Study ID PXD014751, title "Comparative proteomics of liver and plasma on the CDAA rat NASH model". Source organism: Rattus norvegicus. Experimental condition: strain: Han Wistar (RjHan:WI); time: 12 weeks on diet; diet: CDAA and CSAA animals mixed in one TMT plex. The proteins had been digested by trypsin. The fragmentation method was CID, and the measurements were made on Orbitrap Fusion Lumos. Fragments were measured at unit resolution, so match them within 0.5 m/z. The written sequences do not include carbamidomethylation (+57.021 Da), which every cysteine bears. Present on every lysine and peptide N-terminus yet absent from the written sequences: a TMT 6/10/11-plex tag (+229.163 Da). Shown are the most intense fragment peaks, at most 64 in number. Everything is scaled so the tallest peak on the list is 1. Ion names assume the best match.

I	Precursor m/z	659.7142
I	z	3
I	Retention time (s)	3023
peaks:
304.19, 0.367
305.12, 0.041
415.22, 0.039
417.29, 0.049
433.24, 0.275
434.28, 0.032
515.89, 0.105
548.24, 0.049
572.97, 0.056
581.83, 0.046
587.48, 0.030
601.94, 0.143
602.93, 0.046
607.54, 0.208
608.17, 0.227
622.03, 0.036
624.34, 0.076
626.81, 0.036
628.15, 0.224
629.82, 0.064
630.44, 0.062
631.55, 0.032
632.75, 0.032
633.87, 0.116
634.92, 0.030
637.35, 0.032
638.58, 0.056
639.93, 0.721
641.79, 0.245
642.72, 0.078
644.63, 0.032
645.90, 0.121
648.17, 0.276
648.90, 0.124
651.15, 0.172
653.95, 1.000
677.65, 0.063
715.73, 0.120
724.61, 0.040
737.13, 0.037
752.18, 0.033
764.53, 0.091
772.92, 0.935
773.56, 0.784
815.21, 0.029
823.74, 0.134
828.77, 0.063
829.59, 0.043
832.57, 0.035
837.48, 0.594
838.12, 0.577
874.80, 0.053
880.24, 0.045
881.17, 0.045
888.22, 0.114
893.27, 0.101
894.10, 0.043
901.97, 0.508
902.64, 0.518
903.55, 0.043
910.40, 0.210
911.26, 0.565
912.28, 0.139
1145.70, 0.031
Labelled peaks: y2 (304.19) | y3 (433.24) | y4 (548.24) | y6++ (417.29) | b1 (587.48) | b4++ (572.97) | b5++ (651.15) | b6++ (715.73) | b7++ (772.92) | b7+++ (515.89) | b8++ (837.48) | b9++ (901.97) | b9+++ (601.94) | y3-H2O (415.22) | b9-H2O++ (893.27) | precursor-H2O+++ (653.95) | y3 13C (434.28)
Proposed peptide: KKAEREDEER [0.99]
Modifications: only the fixed ones
Formula: C75[13C]12H148N21[15N]3O27
Calculated mass: 1976.1259 Da
Precursor mass error: -2.6 ppm
Intensity explained: 41%
Bonds covered: 7 of 9
Species: Rattus norvegicus
Order not shown by the fragments: K2-E4